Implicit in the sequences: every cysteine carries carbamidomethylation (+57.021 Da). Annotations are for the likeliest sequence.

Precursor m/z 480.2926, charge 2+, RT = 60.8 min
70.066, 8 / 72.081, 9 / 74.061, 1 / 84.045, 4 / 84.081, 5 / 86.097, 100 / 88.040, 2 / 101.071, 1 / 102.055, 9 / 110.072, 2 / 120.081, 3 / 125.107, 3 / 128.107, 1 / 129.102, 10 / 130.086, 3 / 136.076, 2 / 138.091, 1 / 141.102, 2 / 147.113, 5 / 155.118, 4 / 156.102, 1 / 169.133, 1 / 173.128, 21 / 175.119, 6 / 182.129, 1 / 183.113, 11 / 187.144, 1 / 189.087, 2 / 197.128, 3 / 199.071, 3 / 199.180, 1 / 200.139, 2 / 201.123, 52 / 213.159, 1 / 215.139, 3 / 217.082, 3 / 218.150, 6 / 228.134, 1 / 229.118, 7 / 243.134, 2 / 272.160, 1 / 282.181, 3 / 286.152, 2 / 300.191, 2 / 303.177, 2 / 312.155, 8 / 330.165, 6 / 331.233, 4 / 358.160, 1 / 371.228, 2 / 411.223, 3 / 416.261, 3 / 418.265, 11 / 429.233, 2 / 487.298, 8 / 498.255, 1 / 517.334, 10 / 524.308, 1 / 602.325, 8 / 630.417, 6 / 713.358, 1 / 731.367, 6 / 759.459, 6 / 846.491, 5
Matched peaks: imm V = 72.081, imm E-H2O = 84.045, imm K-NH3 = 84.081, imm L/I = 86.097, imm E = 102.055, y1-H2O = 129.102, y1-NH3 = 130.086, y1 = 147.113, a2 = 173.128, b2-H2O = 183.113, internal SE-CO = 189.087, internal SE-H2O = 199.071, y2-H2O = 200.139, b2 = 201.123, internal IV = 213.159, internal EI-CO = 215.139, internal SE = 217.082, y2 = 218.150, internal EI = 243.134, internal SLA = 272.160, internal IVS-H2O = 282.181, internal IVS = 300.191, b3-H2O = 312.155, b3 = 330.165, y3 = 331.233, y7-H2O^2+ = 371.228, y4 = 418.265, internal SEIV = 429.233, y5 = 517.334, b5-H2O = 524.308, y6 = 630.417, y7 = 759.459, y8 = 846.491
Best match: LSEIVSLAK
How sure: 99%
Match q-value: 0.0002
From protein: Succinate--CoA ligase [ADP-forming] subunit beta, mitochondrial (SUCLA2, A0A8C4GYK2)
Likely interfering peptide: DLEDALQR (2+), giving y1 = 175.119, b2 = 229.118, y2 = 303.177, b3 = 358.160, y3 = 416.261, y4 = 487.298, y5 = 602.325, y6 = 731.367

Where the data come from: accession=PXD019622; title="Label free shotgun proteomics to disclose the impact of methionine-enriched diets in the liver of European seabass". The sample is from Dicentrarchus labrax. European seabass juveniles were fed plant-based diets with four dietary methionine levels (0.77%, 1%, 1.36% and 1.66% w/w; 1% is the reference diet) for 85 days in triplicate tanks. Liver proteomes of three fish per tank (nine per diet) were compared by label-free shotgun proteomics to assess the hepatic response to methionine supplementation. Recorded for this sample: material: liver; time: 85 days of feeding. Proteolysis was carried out with trypsin. Spectrometer: Q Exactive.